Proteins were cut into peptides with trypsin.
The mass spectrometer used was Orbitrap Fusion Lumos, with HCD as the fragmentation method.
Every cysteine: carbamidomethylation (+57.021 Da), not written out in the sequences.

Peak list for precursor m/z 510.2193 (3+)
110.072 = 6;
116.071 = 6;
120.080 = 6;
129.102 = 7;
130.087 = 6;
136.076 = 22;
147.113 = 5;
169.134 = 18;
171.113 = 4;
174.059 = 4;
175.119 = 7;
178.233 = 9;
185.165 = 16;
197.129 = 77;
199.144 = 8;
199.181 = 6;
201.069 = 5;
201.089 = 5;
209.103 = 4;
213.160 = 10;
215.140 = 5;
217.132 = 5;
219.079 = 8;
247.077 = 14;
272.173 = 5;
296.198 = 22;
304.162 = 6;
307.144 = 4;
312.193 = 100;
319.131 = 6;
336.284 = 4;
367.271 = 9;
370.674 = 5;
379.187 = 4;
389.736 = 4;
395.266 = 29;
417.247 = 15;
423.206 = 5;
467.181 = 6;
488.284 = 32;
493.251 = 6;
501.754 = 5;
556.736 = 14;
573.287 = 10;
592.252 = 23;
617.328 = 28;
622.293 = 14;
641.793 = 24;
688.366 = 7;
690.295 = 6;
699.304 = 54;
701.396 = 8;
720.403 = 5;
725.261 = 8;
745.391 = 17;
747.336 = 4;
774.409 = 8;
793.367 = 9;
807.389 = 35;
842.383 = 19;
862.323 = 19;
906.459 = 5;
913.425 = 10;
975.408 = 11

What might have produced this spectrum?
{"MDVAHIHEECCK": "very high, 99%"}

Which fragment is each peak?
110.072 imm. H
129.102 y1-H2O
130.087 y1-NH3
147.113 y1
219.079 a2
247.077 b2
307.144 y2
467.181 y3
556.736 y8++
592.252 y9++
641.793 y10++
690.295 y11-H2O++
699.304 y11++
725.261 y5
862.323 y6
975.408 y7

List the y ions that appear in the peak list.
y1, y2, y3, y5, y6, y7, y8, y9, y10 and y11.